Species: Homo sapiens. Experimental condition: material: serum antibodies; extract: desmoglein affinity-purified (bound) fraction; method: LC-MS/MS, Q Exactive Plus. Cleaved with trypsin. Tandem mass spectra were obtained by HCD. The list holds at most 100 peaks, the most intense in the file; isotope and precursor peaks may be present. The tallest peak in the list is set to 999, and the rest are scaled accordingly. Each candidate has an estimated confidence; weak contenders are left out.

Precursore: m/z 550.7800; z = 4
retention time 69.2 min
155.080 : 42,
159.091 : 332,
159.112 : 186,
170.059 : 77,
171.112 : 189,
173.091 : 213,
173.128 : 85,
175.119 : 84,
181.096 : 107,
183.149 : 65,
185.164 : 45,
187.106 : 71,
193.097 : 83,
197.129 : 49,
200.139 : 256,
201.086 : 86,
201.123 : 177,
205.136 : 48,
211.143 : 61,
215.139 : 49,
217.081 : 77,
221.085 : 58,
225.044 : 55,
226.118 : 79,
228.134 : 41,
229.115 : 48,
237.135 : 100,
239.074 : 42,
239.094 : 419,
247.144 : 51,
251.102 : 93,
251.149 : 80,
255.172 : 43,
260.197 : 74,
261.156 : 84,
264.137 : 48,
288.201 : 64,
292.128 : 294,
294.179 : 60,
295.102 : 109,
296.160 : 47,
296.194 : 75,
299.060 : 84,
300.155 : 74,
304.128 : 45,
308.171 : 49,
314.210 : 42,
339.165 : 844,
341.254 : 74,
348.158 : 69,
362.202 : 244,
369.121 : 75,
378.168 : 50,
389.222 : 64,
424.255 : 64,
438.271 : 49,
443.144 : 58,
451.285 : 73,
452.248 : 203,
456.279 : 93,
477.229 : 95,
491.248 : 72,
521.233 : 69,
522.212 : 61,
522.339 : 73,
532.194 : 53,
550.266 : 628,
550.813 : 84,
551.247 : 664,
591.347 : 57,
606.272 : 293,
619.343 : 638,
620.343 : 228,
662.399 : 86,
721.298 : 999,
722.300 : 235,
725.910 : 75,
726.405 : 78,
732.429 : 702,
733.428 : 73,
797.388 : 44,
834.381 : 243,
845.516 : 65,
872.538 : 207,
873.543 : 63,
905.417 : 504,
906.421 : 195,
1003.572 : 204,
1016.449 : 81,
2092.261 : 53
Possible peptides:
* KLVDYILGTYQ[Deamidated]AIDEDTNK	90%
* KLVDYILGTYQAIDEDTNK at M+1	10%
The 1 Da shift has two readings: isotope or deamidation.
Modifications: deamidation on Q11 | Calculated monoisotopic mass: 2199.0947 Da | Precursor mass error: -1.7 ppm | Cleavages seen: 13 of 18 | Source protein: Desmoglein-3 (DSG3, P32926)
What each peak is (best match): 171.112 int. LG; 173.091 y3-NH3++; 201.086 int. Q[Deamidated]A; 201.123 int. ID-CO; 217.081 int. DT; 229.115 int. ID; 261.156 y2; 300.155 int. AID; 341.254 b3; 362.202 y3; 378.168 int. VDY; 438.271 b4-H2O; 456.279 b4; 477.229 y4; 491.248 int. LVDY; 591.347 a5; 606.272 y5; 619.343 b5; 620.343 b5 iso1; 721.298 y6; 722.300 y6 iso1; 732.429 b6; 733.428 b6 iso1; 834.381 y7; 845.516 b7; 905.417 y8; 906.421 y8 iso1; 1003.572 b9; 1016.449 y9-H2O